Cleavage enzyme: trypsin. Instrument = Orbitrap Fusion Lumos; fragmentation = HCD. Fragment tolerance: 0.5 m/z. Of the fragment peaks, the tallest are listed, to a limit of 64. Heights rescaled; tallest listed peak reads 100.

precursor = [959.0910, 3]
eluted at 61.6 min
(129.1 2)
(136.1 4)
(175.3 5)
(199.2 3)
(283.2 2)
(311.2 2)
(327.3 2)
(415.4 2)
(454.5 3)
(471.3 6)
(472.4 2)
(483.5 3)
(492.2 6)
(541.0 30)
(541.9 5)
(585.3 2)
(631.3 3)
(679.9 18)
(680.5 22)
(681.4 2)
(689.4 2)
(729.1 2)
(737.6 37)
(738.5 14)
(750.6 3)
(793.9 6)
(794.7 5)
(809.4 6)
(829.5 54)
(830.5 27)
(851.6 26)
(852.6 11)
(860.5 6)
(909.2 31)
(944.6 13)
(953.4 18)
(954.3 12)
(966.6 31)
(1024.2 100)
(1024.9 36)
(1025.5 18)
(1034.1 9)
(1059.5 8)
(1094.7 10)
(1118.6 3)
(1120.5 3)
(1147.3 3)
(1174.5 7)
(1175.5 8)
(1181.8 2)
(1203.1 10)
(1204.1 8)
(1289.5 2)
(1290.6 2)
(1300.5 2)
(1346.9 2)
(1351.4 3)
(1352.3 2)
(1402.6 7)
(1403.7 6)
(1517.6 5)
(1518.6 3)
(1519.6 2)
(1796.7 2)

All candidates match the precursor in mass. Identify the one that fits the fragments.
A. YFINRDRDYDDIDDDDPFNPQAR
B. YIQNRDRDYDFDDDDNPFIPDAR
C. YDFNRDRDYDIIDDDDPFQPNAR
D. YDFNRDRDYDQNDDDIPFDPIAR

A.

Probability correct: 99%
Ions assigned:
ion	m/z
y1+ +R	175.3
y4+ +PQA	471.3
y5+ +N	585.3
y7+ +PF	829.5
y7++	415.4
y8+ +D	944.6
y9+ +D	1059.5
y10+ +D	1174.5
y11+ +D	1289.5
y12+ +I	1402.6
y13+ +D	1517.6
y17++	1034.1
b2+ +YF	311.2
b6+	809.4
b7++ +R	483.5
b8++ +D	541.0
b10++ +YD	679.9
b11++ +D	737.6
b12++ +I	793.9
b13++ +D	851.6
b14++ +D	909.2
b15++ +D	966.6
b16++ +D	1024.2
b19++ +PFN	1203.1
y17-H2O++	1024.9
a2+	283.2
parent-H2O+++	953.4
y4+ M+1	472.4
y7+ M+1	830.5
y11+ M+1	1290.6
y12+ M+1	1403.7
y13+ M+1	1518.6